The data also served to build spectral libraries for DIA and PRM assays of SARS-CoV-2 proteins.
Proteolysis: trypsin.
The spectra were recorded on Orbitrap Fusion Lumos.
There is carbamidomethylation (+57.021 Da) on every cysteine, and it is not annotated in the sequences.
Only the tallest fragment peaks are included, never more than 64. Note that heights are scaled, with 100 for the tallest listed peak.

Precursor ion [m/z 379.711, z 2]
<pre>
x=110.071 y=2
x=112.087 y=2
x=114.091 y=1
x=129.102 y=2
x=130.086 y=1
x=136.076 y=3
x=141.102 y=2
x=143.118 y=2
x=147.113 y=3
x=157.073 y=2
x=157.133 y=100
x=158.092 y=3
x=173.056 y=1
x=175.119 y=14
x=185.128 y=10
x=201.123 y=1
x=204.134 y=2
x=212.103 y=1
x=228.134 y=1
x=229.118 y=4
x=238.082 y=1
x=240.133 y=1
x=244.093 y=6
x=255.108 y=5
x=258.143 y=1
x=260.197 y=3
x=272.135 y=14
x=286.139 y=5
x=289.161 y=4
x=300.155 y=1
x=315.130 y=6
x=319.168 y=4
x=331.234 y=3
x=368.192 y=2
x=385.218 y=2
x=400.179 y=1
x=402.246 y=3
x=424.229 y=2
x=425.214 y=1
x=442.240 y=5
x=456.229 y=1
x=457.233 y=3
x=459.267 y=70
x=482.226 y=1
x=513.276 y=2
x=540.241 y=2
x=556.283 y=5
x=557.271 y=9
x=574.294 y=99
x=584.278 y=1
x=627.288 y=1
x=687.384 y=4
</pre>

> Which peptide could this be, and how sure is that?
AIDGLNR
Estimated probability: 99%
Lower-ranked matches: none

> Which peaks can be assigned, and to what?
157.133 a2, 574.294 y5, 459.267 y4, 175.119 y1, 272.135 y2-NH3, 185.128 b2, 557.271 y5-NH3, 442.240 y4-NH3, 556.283 y5-H2O, 286.139 IDG internal, 687.384 y6, 289.161 y2, 229.118 ID internal, 158.092 y1-NH3, 402.246 y3, 385.218 y3-NH3, 112.087 imm(R-NH3), 300.155 b3, 228.134 LN internal, 400.179 DGLN internal, 201.123 ID-CO internal, 173.056 DG internal